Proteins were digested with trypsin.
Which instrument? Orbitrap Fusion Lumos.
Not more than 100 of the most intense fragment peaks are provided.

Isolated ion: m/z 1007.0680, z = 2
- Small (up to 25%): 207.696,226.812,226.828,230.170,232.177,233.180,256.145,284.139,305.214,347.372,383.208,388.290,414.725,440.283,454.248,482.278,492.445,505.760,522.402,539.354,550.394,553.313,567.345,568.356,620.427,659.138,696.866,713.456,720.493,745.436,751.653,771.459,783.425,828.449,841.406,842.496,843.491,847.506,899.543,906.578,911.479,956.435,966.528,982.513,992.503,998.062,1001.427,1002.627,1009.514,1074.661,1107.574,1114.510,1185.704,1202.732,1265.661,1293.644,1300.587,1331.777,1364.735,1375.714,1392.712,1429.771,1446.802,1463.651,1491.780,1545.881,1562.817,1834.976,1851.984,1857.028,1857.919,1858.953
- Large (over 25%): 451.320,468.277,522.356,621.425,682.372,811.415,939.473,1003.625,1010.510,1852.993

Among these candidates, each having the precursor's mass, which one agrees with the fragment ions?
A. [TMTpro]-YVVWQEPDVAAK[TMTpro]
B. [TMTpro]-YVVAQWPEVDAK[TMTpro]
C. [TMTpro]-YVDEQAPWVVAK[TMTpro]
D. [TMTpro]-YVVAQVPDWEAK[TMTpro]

C fits best. b and y ions with a match: 8 for A, 8 for B, 18 for C and 8 for D.

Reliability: very high, 99%
Matched peaks: 256.145: int. PW-CO, 284.139: int. PW, 305.214: tag ion, 383.208: int. PWV, 440.283: a1, 451.320: y1, 468.277: b1, 482.278: int. PWVV, 522.356: y2, 539.354: a2, 553.313: int. PWVVA, 567.345: b2, 621.425: y3, 682.372: b3, 720.493: y4, 783.425: a4, 811.415: b4, 906.578: y5, 911.479: a5, 939.473: b5, 982.513: a6, 992.503: b6-H2O, 998.062: prec-H2O++, 1003.625: y6, 1010.510: b6, 1074.661: y7, 1185.704: y8-NH3, 1293.644: b8, 1392.712: b9, 1429.771: y10-NH3, 1446.802: y10, 1491.780: b10, 1562.817: b11